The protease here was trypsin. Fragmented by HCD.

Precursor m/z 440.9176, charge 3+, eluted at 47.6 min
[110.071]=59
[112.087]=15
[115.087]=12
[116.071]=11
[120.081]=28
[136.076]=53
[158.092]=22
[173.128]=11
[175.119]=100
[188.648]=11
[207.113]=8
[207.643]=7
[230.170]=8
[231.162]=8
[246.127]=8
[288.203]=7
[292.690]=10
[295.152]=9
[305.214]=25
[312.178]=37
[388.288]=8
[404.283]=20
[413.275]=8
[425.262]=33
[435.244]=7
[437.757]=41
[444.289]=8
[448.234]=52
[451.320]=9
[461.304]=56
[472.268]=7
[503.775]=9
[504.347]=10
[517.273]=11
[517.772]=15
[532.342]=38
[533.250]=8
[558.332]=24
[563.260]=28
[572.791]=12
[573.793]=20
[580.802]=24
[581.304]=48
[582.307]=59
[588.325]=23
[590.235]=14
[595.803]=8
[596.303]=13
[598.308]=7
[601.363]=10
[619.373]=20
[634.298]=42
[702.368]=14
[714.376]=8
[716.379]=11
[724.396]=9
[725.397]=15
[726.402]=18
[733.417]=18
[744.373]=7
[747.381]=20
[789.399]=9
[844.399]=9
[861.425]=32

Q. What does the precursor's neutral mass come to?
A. 1319.731 Da [(m/z − 1.00728) × 3].

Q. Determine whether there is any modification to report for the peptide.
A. Yes, it carries a TMTpro tag on the N-terminus.

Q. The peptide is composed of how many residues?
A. 9 residues long.

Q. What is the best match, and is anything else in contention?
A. [TMTpro]-VGASNYLHR (confident)

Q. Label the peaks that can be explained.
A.
110.071,H immonium
112.087,R-17 immonium
136.076,Y immonium
158.092,y1-17
175.119,y1
295.152,y2-17
305.214,tag ion
312.178,y2
404.283,b1
425.262,y3
435.244,parent-17(3+)
461.304,b2
504.347,a3
532.342,b3
588.325,y4
601.363,b4-18
619.373,b4
702.368,y5
733.417,b5
789.399,y6
Looks chimeric with: [TMTpro]-RNLADC[Carbamidomethyl]LR (3+, m/z 441.25): y2 288.203, y3 448.234, y4 563.260, y5 634.298, y6 747.381, y7 861.425